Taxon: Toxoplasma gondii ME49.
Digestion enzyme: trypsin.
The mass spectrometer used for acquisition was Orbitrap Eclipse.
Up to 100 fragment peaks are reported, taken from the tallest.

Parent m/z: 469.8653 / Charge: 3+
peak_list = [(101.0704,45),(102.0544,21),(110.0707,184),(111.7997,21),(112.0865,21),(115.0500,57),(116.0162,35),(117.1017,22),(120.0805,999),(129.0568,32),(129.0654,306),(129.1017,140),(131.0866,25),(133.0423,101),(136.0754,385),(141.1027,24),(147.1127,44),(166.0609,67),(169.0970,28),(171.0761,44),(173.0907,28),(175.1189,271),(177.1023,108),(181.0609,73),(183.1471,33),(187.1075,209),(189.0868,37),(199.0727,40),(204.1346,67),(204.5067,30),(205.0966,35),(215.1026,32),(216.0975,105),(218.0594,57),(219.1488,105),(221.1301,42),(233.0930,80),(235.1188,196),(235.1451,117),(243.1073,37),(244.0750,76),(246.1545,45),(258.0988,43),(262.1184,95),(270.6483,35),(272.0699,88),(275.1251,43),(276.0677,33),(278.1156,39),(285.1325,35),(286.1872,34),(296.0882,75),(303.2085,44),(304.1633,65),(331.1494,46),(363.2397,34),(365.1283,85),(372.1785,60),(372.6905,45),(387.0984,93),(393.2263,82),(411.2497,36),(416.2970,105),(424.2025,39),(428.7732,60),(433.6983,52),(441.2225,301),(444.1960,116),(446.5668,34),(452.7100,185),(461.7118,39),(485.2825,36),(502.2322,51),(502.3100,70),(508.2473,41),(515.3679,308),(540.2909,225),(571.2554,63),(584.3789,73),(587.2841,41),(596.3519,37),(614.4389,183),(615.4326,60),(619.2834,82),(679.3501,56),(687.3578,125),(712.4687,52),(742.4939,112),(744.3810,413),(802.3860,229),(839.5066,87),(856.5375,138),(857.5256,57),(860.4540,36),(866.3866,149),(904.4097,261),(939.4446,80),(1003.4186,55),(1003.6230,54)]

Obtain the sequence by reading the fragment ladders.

With a charge of 3+, the precursor at m/z 469.8653 amounts to 1406.574 Da as a neutral molecule.

With water plus a proton (19.018) as the starting point, the y ladder from the C-terminus reads:
y1 175.1189: +156.1011 = R
y2 304.1633: +129.0444 = E
y3 441.2225: +137.0592 = H
y4 540.2909: +99.0684 = V
y5 687.3578: +147.0669 = F
y6 744.3810: +57.0232 = G
y7 904.4097: +160.0287 = C(+57.02)
From the last y ion up to MH+: 503.17 = a gap, not read here

So far the sequence reads [gap 503.17]C(+57.02)GFVHER, with masses in place of the unread parts.

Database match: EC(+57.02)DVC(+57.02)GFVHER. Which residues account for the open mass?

503.17 = EC(+57.02)DV (calculated 503.169)
The whole peptide comes to 1406.571 Da, against 1406.574 measured.

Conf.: 0.99
Fragment ions:
| m/z | ion |
|---|---|
| 175.1189 | y1 |
| 304.1633 | y2 |
| 441.2225 | y3 |
| 540.2909 | y4 |
| 270.6483 | y4²⁺ |
| 687.3578 | y5 |
| 744.3810 | y6 |
| 372.6905 | y6²⁺ |
| 904.4097 | y7 |
| 452.7100 | y7²⁺ |
| 444.1960 | y7-NH3²⁺ |
| 272.0699 | b2-H2O |
| 387.0984 | b3-H2O |
| 102.0544 | a1 |
| 365.1283 | internal C(+57.02)GF |
| 110.0707 | imm. H |
| 112.0865 | imm. R-NH3 |
| 120.0805 | imm. F |
| 133.0423 | imm. C(cam) |